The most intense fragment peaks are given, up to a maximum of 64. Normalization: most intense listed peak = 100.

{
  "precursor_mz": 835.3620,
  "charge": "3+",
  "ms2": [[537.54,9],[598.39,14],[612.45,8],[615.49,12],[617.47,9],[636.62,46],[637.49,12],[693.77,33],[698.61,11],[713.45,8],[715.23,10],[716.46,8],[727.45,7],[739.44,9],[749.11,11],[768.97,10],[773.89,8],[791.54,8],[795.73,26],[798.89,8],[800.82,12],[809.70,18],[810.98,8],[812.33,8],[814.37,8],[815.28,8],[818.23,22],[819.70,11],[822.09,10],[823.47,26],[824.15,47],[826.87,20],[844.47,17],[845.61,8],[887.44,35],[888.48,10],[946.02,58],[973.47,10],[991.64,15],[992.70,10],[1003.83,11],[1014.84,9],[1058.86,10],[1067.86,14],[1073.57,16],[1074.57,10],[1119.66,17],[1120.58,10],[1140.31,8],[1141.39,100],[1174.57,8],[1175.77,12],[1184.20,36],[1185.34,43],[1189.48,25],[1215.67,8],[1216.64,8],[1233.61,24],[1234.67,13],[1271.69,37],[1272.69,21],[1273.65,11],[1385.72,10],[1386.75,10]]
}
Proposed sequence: HSFQDTQFQNPTWC[+71.0371]DYC[+57.0215]KK (prob. 0.90)
Calculated mass: 2503.0685 Da | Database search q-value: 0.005 | Protein: PDZ domain-containing protein 8 (Pdzd8, B9EJ80) | Protein positions: 834-852 | Species: Mus musculus
Fragment matches:
636.62	y9++
1271.69	y9+
1184.20	y18++
887.44	y6+
693.77	y10++
1233.61	b10+
1272.69	y9+ iso1
809.70	b13++
844.47	b7+
1119.66	b9+
1073.57	y7+
991.64	b8+
598.39	y4+
1234.67	b10+ iso1
615.49	b5+
1385.72	y10+
888.48	y6+ iso1
1120.58	b9+ iso1
992.70	b8+ iso1
1074.57	y7+ iso1
973.47	b8-H2O+
1386.75	y10+ iso1
617.47	b10++
537.54	y7++
845.61	b7+ iso1
713.45	y5+
1215.67	b10-H2O+
1174.57	y8+

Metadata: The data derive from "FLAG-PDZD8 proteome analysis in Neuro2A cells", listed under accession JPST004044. The analysed material came from Mus musculus. The sample: strain: Neuro2A; material: cells; extract: FLAG immunoprecipitate. Digestion was done with trypsin. Run on LTQ Orbitrap. The fragment scans are low resolution (about ±0.5 m/z).